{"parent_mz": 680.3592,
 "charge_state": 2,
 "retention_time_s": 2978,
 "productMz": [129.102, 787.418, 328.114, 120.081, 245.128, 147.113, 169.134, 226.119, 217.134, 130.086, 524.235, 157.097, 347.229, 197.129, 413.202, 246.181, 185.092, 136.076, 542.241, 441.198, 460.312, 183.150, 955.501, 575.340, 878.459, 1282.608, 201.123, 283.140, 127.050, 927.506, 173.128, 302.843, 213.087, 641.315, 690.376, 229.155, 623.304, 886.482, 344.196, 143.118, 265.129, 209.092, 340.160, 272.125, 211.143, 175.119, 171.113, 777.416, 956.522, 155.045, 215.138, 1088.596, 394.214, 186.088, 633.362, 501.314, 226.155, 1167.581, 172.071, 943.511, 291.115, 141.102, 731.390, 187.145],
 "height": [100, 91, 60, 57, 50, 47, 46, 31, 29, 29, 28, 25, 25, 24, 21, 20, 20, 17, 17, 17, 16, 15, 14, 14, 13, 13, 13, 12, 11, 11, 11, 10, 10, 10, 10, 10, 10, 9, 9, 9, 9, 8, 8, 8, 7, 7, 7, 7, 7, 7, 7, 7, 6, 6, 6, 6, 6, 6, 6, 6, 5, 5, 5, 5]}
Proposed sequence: SPSPLTSGPLFEK
Assignment confidence: 0.99
Elemental formula: C62H98N14O20
Calculated monoisotopic mass: 1358.7082 Da
Precursor error: -3.2 ppm
Share of listed intensity explained: 29%
Bond coverage: 7 of 12
Observed mass: 1358.704 Da
Fragment matches: 120.081 imm F, 129.102 y1-H2O, 130.086 y1-NH3, 147.113 y1, 157.097 a2, 185.092 b2, 272.125 b3, 633.362 y5, 690.376 y6, 777.416 y7, 878.459 y8, 1088.596 y10

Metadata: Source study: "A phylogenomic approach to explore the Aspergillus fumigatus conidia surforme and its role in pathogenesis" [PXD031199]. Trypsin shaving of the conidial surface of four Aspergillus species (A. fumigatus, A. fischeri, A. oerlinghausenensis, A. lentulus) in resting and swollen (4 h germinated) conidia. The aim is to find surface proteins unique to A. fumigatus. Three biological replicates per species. Recorded for this sample: material: conidial surface peptides (trypsin shaving); medium: potato dextrose agar. Proteolysis: trypsin. Instrument of acquisition: Q Exactive HF.